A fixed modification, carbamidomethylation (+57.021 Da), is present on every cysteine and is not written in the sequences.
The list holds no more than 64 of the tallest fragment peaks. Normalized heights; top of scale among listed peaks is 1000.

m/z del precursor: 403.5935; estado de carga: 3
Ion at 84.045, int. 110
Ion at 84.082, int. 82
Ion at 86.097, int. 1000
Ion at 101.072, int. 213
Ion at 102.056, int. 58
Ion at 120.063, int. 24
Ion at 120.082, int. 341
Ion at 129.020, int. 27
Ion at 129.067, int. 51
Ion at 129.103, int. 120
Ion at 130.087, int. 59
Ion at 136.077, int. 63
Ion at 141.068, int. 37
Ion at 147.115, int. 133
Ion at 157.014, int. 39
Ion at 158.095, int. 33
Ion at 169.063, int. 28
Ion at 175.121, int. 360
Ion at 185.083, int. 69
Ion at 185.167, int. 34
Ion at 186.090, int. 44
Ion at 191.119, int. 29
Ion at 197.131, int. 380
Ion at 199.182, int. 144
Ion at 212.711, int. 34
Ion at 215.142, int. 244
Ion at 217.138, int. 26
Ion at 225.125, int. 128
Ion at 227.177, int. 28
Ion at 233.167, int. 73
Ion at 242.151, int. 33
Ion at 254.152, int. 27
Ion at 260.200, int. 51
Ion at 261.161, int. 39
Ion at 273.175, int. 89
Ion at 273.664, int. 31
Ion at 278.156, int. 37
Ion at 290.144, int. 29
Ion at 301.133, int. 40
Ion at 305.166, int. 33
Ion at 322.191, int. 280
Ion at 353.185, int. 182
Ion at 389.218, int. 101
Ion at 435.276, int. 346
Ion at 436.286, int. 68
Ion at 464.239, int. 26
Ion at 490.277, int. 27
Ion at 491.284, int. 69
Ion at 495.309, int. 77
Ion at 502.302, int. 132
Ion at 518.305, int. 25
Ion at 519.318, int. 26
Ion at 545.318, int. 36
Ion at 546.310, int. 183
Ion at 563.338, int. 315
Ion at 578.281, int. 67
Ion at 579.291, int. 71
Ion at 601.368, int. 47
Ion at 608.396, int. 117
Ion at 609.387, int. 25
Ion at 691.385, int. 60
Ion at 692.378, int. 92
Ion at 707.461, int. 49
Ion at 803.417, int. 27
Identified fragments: Imm-Q-NH3 at 84.05; Imm-L/I at 86.10; a1 at 101.07; y1-NH3 at 158.10; y1 at 175.12; y2 at 290.14; y3 at 389.22; b4 at 495.31; y4 at 502.30; y5 at 601.37; b5 at 608.40; b6 at 707.46
Best match: QRPLLVLVDR
Confidence in the match: almost certain
Modifications: none | Calculated mass: 1207.7401 Da | Explained intensity: 33% | Protein match: Sec1 family domain-containing protein 1 (SCFD1, Q8WVM8) | Position in protein: 254-263 | Species: Homo sapiens | Specificity: one end was not made by the enzyme

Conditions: Sampled organism(s): Homo sapiens. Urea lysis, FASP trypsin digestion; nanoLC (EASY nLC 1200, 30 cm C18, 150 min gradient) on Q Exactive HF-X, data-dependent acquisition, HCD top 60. Experimental condition: strain: HK-2; material: cells. Protease used: trypsin. Fragmentation used: HCD.